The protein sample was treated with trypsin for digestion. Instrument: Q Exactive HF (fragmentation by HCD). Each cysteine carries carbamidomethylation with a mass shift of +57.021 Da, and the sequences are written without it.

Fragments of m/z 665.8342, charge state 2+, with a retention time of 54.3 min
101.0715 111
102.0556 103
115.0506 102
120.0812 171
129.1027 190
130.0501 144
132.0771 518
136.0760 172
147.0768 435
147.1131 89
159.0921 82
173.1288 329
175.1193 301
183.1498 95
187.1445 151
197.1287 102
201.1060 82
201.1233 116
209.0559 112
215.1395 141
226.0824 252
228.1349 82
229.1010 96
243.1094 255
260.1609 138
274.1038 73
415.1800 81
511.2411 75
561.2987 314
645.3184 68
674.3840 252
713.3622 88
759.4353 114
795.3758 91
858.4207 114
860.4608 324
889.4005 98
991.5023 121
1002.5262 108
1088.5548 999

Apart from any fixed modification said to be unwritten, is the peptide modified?
The answer is no.

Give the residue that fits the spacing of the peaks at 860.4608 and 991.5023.
Spacing 131.0415 -> methionine (M), residue mass 131.0405.

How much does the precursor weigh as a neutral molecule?
Multiplying (m/z − 1.00728) by 2 gives a neutral mass of 1329.654 Da.

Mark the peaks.
175.1193	y(1)
561.2987	y(5)
674.3840	y(6)
860.4608	y(7)
991.5023	y(8)
1088.5548	y(9)
243.1094	b(2)
226.0824	b(2)-NH3
415.1800	int. PMW
101.0715	imm. Q
159.0921	imm. W

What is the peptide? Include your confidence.
- NQPMWIGLTDR | 99%

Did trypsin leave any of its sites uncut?
Missed cleavages: none.

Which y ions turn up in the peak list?
y1, y5, y6, y7, y8 and y9.

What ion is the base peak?
m/z 1088.5548 is assigned as y(9), that is, the last 9 residues (PMWIGLTDR), charge 1+.

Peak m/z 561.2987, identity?
m/z 561.2987 is assigned as y(5), that is, the last 5 residues (GLTDR), charge 1+.